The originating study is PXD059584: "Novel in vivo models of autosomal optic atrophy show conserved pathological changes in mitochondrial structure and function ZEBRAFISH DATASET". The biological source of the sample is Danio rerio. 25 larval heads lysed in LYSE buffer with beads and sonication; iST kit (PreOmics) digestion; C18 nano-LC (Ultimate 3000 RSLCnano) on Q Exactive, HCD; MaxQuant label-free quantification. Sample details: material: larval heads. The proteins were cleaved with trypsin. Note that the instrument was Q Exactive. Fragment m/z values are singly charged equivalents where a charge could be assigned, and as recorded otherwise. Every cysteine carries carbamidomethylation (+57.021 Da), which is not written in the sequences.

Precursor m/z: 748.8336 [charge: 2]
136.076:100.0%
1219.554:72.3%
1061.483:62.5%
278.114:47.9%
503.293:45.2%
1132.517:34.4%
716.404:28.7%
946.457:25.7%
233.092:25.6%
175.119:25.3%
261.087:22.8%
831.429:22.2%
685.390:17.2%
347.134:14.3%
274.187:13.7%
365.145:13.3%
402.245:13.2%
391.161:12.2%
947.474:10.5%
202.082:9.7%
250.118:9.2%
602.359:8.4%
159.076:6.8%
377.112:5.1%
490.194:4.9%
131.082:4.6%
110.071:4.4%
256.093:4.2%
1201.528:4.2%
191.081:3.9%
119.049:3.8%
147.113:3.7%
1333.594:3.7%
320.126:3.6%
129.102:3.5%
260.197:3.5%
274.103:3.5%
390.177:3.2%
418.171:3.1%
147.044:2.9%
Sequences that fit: {"YNSADDDNVTQVR": 0.99}
Elemental formula: C60H93N19O26 | Precursor error: -0.8 ppm | Explained intensity: 84% | Measured neutral mass: 1495.653 Da | Order taken from the database: none
Interpreted peaks: 131.082 -> internal SA-CO, 136.076 -> imm(Y), 159.076 -> internal SA, 175.119 -> y1, 202.082 -> internal NS, 250.118 -> a2, 256.093 -> internal SAD-H2O, 261.087 -> b2-NH3, 274.103 -> internal SAD, 274.187 -> y2, 278.114 -> b2, 347.134 -> b3-H2O, 365.145 -> b3, 402.245 -> y3, 418.171 -> b4-H2O, 503.293 -> y4, 602.359 -> y5, 716.404 -> y6, 831.429 -> y7, 946.457 -> y8, 1061.483 -> y9, 1132.517 -> y10, 1219.554 -> y11, 1333.594 -> y12